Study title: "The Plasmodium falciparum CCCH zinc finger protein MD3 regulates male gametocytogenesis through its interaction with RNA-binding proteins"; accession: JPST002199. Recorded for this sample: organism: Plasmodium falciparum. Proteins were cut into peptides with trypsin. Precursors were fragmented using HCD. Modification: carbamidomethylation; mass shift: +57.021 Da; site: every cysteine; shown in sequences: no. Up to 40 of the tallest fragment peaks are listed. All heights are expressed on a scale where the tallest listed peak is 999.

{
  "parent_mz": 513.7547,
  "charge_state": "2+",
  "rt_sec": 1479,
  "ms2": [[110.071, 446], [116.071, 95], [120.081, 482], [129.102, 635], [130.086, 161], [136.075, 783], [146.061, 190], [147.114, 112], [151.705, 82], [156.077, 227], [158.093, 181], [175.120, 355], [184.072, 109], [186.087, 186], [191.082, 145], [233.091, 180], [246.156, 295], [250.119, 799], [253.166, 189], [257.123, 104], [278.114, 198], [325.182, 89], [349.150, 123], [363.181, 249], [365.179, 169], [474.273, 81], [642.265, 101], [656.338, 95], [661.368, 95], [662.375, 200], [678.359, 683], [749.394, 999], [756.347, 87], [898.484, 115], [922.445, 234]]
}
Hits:
- NYAGFVEAR [0.99]
Modifications: none; Elemental formula: C46H67N13O14; Error: +1.8 ppm; Backbone bonds with an ion: 5 of 8; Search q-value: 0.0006; Precursor neutral mass: 1025.495 Da; Residues the ladder does not order: N1-Y2, G4-F5, V6-E7
Fragment assignments: imm. F (120.081) | imm. Y (136.075) | y1-NH3 (158.093) | y1 (175.120) | y2 (246.156) | a2 (250.119) | b2 (278.114) | b3 (349.150) | y4 (474.273) | y6 (678.359) | y7 (749.394)